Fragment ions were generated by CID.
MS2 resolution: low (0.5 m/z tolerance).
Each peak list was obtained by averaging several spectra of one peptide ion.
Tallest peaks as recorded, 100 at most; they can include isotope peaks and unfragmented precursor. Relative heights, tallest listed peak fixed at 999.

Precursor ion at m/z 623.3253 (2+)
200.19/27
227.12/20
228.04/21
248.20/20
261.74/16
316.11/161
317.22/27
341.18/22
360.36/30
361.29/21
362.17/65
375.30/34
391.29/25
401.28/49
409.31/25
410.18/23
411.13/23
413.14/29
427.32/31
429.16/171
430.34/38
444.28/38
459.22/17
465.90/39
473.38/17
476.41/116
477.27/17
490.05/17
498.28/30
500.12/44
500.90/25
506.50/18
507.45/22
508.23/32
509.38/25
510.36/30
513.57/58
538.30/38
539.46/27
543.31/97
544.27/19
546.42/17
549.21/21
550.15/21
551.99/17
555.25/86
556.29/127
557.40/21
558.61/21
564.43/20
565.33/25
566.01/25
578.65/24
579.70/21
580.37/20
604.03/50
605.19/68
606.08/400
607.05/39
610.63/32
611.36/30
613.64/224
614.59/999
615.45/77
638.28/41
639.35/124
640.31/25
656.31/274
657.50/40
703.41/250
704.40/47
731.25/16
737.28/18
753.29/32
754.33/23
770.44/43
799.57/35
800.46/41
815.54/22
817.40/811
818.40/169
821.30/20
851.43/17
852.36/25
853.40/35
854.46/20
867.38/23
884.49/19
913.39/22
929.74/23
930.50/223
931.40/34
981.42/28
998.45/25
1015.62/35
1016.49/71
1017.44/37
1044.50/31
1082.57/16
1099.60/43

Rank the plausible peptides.
1. SDIININNNTK (confident)

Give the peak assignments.
y2 at 248.20; b3 at 316.11; y3 at 362.17; a4 at 401.28; b4-18 at 411.13; b4 at 429.16; b4 13C at 430.34; y4 at 476.41; y4 13C at 477.27; b5 at 543.31; b5 13C at 544.27; precursor-18^2 at 614.59; b6-18 at 638.28; b6-17 at 639.35; b6-17 13C at 640.31; b6 at 656.31; b6 13C at 657.50; y6 at 703.41; y6 13C at 704.40; b7-17 at 753.29; b7 at 770.44; y7 at 817.40; y7 13C at 818.40; b8-17 at 867.38; y8 at 930.50; y8 13C at 931.40; b9-17 at 981.42; b9 at 998.45; b10 at 1099.60

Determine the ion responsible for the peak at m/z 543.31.
The ion b5 gives the peak at m/z 543.31; it corresponds to the first 5 residues (SDIIN), charge 1+.